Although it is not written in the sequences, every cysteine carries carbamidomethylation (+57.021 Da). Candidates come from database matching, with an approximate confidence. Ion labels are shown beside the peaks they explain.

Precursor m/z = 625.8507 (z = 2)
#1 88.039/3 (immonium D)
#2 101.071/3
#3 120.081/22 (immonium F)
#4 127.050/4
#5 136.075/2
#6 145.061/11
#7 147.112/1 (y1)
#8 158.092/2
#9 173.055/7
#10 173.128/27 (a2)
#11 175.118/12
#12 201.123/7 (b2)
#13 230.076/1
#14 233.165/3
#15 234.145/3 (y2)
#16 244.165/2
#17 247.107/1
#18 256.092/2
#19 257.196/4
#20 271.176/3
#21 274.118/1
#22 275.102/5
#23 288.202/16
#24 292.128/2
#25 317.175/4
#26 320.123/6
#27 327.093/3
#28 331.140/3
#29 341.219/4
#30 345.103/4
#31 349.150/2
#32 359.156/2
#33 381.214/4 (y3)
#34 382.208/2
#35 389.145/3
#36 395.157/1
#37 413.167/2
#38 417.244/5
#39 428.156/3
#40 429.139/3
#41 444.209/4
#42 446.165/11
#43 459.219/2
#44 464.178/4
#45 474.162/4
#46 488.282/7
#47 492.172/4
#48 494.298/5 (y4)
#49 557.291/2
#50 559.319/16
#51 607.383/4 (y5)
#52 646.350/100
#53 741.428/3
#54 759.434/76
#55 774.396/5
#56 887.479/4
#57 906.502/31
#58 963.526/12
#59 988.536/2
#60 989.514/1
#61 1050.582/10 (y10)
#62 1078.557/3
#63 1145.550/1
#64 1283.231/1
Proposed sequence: TVDSAAVILFSK, probability 99%
Mods: none | Theoretical neutral mass: 1249.6918 Da | Precursor mass error: -4.0 ppm | Share of listed intensity explained: 17% | Backbone bonds with an ion: 6 of 11 | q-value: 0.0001 | Order taken from the database: T1-V2, D3-V7

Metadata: Sample: Schistosoma mansoni. Sample details: material: esophageal fragment of adult worm; time: adult, 45 days after mouse infection. Peptides were produced with trypsin as the protease. Data acquired on Q Exactive HF.